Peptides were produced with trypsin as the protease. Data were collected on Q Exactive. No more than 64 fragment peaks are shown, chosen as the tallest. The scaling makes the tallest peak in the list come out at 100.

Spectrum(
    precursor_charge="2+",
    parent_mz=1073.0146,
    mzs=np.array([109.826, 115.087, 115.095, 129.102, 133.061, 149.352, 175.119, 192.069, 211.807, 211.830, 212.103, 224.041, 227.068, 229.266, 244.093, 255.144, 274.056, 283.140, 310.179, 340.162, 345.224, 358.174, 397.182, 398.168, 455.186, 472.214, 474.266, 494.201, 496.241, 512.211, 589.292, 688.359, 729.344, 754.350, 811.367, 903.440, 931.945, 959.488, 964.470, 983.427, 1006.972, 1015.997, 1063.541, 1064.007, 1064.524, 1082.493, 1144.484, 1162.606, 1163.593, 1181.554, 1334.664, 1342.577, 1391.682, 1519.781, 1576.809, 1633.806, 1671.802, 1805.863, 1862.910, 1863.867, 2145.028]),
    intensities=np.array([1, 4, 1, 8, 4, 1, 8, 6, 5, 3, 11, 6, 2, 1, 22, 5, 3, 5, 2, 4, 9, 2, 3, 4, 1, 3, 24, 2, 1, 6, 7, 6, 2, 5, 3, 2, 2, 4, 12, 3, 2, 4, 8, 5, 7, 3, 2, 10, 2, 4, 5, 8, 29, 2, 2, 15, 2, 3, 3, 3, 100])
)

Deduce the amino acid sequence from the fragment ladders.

Precursor m/z 1073.0146 at 2+ works out to 2144.015 Da neutral mass.

The y series goes from the C-terminus, and its starting value is water plus a proton (19.018):
y1 175.119: +156.101 = R
y3 345.224: +170.105 = tentatively A + V, or G + L/I, order unknown
y4 474.266: +129.042 = E
y5 589.292: +115.026 = D
y6 688.359: +99.067 = V
y8 964.470: +276.111 = tentatively E + F, order unknown
y9 1063.541: +99.071 = V
y10 1162.606: +99.065 = V
y12 1334.664: +172.058 = tentatively D + G, order unknown
y13 1391.682: +57.018 = G
y14 1519.781: +128.099 = K
y15 1576.809: +57.028 = G
y ion 1805.863: +229.054 = tentatively D + N, order unknown
Spacing between the final y ion and MH+: 339.16 = unidentified residues

b fragments, read from the N-terminus, starting with one proton (1.007):
b ion 212.103: +211.096 = tentatively N + P, order unknown
b ion 283.140: +71.037 = A
b ion 340.162: +57.022 = G
b ion 397.182: +57.020 = G
b ion 512.211: +115.029 = D
b ion 754.350: +242.139 = tentatively E + L/I, or K + N, order unknown
b ion 811.367: +57.017 = G
b ion 983.427: +172.060 = tentatively D + G, order unknown
b ion 1082.493: +99.066 = V
b ion 1181.554: +99.061 = V

Between the cleavages of b 512.211 and y 1576.809, by the precursor mass: 57.01 = G

Reading, N- to C-terminus: (211.096 Da)AGGDGGKG(172.060 Da)VV(276.111 Da)VDE(170.105 Da)R (unresolved stretches are given as masses).

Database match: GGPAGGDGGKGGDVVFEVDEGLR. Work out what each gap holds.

- GGP: calculated 211.096, observed 211.096
- GD: calculated 172.048, observed 172.060
- FE: calculated 276.111, observed 276.111
- GL: calculated 170.106, observed 170.105
The peptide's calculated mass is 2144.013 Da.

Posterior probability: 99%
Annotation: 175.12 [y1]; 212.10 [b3]; 255.14 [a4]; 283.14 [b4]; 340.16 [b5]; 345.22 [y3]; 358.17 [DGGK internal]; 397.18 [b6]; 398.17 [PAGGD internal]; 455.19 [PAGGDG internal]; 474.27 [y4]; 494.20 [b7-H2O]; 512.21 [b7]; 589.29 [y5]; 688.36 [y6]; 729.34 [b17²⁺]; 754.35 [b10]; 811.37 [b11]; 903.44 [y18²⁺]; 931.95 [y19²⁺]; 964.47 [y8]; 983.43 [b13]; 1006.97 [y21-H2O²⁺]; 1016.00 [y21²⁺]; 1063.54 [y9]; 1064.01 [precursor-H2O²⁺]; 1082.49 [b14]; 1162.61 [y10]; 1181.55 [b15]; 1334.66 [y12]; 1391.68 [y13]; 1519.78 [y14]; 1576.81 [y15]; 1633.81 [y16]; 1805.86 [y18]; 1862.91 [y19]; 2145.03 [precursor]